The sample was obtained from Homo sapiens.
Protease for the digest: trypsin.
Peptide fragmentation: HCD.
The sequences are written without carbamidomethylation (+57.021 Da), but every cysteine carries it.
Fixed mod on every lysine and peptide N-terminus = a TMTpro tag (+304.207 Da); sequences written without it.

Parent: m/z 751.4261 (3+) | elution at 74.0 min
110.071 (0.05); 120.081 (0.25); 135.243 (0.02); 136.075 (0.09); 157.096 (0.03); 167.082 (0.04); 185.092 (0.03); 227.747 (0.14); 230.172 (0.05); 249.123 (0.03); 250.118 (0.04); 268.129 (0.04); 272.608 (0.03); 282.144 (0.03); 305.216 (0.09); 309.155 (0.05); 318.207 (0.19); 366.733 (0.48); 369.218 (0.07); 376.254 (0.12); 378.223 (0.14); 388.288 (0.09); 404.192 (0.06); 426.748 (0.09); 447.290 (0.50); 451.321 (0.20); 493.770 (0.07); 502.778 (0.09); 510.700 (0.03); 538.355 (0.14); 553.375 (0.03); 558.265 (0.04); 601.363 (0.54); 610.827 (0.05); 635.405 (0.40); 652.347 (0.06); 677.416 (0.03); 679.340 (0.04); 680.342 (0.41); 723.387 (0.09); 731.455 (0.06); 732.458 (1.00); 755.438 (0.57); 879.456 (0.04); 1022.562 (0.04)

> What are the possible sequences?
AAPGPGPSTFSFVPPSK
Assignment confidence: 99%

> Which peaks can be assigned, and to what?
  732.458 y4
  755.438 b6
  601.363 b4
  447.290 b2
  366.733 y4^2
  635.405 y3
  120.081 imm(F)
  451.321 y1
  318.207 y3^2
  538.355 y2
  376.254 b1
  305.216 whole tag
  309.155 int. PGPG
  1022.562 b9-18
  167.082 int. PS-18
  157.096 int. PS-28
  185.092 int. PS
  282.144 int. PPS
  249.123 int. TF

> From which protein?
Nuclear pore complex protein Nup214 (NUP214, P35658), residues 511 to 527.